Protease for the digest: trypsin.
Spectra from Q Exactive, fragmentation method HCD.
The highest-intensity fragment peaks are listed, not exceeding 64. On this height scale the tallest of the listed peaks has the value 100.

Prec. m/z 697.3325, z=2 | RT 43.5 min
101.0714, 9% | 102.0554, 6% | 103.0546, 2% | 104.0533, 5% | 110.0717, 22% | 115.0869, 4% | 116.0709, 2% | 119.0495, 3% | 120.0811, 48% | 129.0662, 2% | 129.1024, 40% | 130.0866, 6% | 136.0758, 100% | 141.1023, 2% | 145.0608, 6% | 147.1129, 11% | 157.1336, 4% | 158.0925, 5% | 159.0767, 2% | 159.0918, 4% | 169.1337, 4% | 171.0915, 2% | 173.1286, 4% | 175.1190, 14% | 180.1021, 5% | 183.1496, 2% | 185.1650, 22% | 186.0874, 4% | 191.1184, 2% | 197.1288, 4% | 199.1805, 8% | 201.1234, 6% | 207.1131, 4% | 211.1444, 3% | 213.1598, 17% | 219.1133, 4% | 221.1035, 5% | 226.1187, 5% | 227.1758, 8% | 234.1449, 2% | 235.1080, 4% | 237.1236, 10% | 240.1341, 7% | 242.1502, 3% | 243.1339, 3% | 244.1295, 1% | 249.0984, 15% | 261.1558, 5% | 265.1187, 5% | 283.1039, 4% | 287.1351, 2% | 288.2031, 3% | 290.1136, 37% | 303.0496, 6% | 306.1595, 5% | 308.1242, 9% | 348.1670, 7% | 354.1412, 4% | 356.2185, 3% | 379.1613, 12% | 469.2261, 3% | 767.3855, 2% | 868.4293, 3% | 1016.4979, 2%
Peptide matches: {"[Carbamyl]-TYAFTGQIYMR": "highly likely, 90%"}
Theoretical neutral mass: 1392.6496 Da; Mass error: +0.6 ppm; Share of listed intensity explained: 51%; Bonds covered: 8 of 10; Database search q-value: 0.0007; Precursor neutral mass: 1392.650 Da
Ion assignments: y1+ at 175.1190, y2+ at 306.1595, y3+ at 469.2261, y6+ at 767.3855, y7+ at 868.4293, b1+ at 145.0608, b2+ at 308.1242, b3+ at 379.1613, y1-NH3+ at 158.0925, b2-H2O+ at 290.1136, TG internal at 159.0767, GQ internal at 186.0874, AF-CO internal at 191.1184, YA-CO internal at 207.1131, AF internal at 219.1133, YA internal at 235.1080, QI internal at 242.1502, TGQ internal at 287.1351, imm Q at 101.0714, imm M at 104.0533, imm F at 120.0811, imm Y at 136.0758